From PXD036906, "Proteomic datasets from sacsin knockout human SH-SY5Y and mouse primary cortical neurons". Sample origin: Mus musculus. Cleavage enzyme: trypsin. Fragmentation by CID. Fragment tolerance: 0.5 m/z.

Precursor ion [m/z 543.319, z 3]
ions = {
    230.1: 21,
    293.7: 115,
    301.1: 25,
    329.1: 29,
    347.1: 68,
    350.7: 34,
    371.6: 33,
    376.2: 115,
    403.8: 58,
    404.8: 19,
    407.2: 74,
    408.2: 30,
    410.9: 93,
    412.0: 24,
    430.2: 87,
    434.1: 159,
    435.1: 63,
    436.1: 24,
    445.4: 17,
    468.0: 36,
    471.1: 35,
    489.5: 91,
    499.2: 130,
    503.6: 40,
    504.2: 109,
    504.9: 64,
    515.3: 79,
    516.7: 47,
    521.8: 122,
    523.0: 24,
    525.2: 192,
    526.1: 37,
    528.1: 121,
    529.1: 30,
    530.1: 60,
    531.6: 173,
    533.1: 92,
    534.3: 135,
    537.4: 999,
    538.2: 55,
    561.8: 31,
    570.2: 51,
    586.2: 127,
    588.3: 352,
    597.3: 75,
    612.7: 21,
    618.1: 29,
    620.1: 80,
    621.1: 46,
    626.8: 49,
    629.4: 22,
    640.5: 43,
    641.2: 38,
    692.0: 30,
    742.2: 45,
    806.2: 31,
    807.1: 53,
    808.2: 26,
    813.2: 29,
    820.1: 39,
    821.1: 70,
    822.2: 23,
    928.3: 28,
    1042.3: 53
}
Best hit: [TMT6plex]-NEVGLADNPLK[TMT6plex]
Confidence: very strong, 99%
Other possibilities: none
Modified residues: a TMT 6/10/11-plex tag on the N-terminus and a TMT 6/10/11-plex tag on K11 | Elemental formula: C66[13C]8H124N16[15N]2O22 | Calculated mass: 1626.9347 Da | Matched intensity: 34% | Bonds covered: 6 of 10 | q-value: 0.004 | Source protein: DnaJ homolog subfamily C member 17 (Dnajc17, Q91WT4) | Location: 233-243
Identified fragments:
y1	376.2
y2	489.5
y3	586.2
y3++	293.7
b4	629.4
b6++	407.2
b7	928.3
b8++	521.8
b10++	626.8
precursor-H2O+++	537.4